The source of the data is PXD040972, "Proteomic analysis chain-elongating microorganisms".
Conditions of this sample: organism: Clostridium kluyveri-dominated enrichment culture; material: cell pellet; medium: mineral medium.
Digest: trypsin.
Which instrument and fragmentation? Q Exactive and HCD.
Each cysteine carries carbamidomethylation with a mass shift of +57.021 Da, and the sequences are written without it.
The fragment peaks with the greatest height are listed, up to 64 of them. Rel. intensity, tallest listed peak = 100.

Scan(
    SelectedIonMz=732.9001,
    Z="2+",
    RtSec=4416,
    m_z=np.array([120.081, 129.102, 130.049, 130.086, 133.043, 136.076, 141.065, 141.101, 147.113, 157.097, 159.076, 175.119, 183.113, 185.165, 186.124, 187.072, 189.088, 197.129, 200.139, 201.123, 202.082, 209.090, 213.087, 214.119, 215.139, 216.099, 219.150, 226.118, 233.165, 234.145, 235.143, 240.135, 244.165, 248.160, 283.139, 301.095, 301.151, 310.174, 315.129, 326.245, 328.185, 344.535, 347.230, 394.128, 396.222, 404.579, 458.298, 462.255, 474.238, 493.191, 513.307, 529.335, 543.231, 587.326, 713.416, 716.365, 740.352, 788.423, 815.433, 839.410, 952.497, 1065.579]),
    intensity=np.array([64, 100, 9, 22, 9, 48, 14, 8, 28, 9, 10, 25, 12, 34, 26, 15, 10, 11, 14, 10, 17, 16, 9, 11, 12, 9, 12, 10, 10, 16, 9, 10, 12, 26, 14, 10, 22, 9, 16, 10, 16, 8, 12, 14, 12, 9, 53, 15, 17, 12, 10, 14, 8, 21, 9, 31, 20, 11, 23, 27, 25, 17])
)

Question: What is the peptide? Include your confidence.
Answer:
1. GKDVLIVYDDLSK [near certain, 99%]

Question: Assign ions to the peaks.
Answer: [(129.102, "y1-H2O+"), (130.086, "y1-NH3+"), (136.076, "immonium Y"), (147.113, "y1+"), (186.124, "b2+"), (234.145, "y2+"), (283.139, "b3-H2O+"), (301.151, "b3+"), (326.245, "int(VLI)"), (328.185, "int(DVL)"), (347.230, "y3+"), (462.255, "y4+"), (493.191, "int(VYDD)"), (513.307, "b5+"), (740.352, "y6+"), (839.410, "y7+"), (952.497, "y8+"), (1065.579, "y9+")]

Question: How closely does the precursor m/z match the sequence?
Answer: Error -1.0 ppm vs. calculated m/z 732.9009.